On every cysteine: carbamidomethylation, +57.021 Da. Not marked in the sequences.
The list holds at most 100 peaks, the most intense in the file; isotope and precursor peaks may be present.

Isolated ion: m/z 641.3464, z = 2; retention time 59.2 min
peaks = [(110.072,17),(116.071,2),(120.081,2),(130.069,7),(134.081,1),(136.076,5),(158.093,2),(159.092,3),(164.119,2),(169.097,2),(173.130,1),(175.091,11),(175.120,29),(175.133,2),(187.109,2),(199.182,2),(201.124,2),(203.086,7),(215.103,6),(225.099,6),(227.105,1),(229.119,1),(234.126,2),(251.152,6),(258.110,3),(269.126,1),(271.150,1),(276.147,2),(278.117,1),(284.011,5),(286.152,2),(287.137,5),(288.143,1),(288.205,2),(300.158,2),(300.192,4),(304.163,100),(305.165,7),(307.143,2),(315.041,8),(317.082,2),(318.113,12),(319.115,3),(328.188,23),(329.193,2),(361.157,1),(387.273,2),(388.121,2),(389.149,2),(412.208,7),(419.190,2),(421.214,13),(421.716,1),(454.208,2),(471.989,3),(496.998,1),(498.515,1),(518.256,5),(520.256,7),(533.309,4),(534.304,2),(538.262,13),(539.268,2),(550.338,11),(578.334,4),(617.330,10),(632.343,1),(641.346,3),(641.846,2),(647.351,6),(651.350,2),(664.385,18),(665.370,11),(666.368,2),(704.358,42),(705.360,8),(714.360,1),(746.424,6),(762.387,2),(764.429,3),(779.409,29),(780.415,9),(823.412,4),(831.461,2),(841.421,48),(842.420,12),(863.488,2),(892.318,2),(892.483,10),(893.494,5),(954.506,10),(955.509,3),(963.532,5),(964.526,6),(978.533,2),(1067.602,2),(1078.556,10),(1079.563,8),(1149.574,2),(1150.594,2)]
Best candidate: VDIIHSVVDER
Confidence: firm, 99%
Molecular formula: C55H92N16O19; Theoretical neutral mass: 1280.6725 Da; Mass error: +4.5 ppm; Explained intensity: 65%; Bond coverage: 9 of 10; Organism: Homo sapiens; Precursor neutral mass: 1280.678 Da; Order not shown by the fragments: V1-D2
Peak assignments:
Imm-H	110.07
y1-NH3+	158.09
y1+	175.12
a2+	187.11
int. DI-CO	201.12
b2+	215.10
int. HS	225.10
int. DI	229.12
int. IH	251.15
y2-H2O+	286.15
y2-NH3+	287.14
y2-NH3+ iso1	288.14
y5-H2O++	300.16
a3+	300.19
y2+	304.16
y2+ iso1	305.17
b3+	328.19
b3+ iso1	329.19
y7-H2O++	412.21
y3+	419.19
y7++	421.21
y7++ iso1	421.72
y4+	518.26
y9++	534.30
a5+	550.34
b5+	578.33
y5+	617.33
precursor-H2O++	632.34
precursor++	641.35
precursor++ iso1	641.85
b6-H2O+	647.35
b6+	665.37
b6+ iso1	666.37
y6+	704.36
y6+ iso1	705.36
b7-H2O+	746.42
b7+	764.43
y7-H2O+	823.41
y7+	841.42
y7+ iso1	842.42
b8+	863.49
y8+	954.51
y8+ iso1	955.51
b9+	978.53
y9+	1067.60

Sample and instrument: The sample comes from Homo sapiens. Fragmentation type: HCD.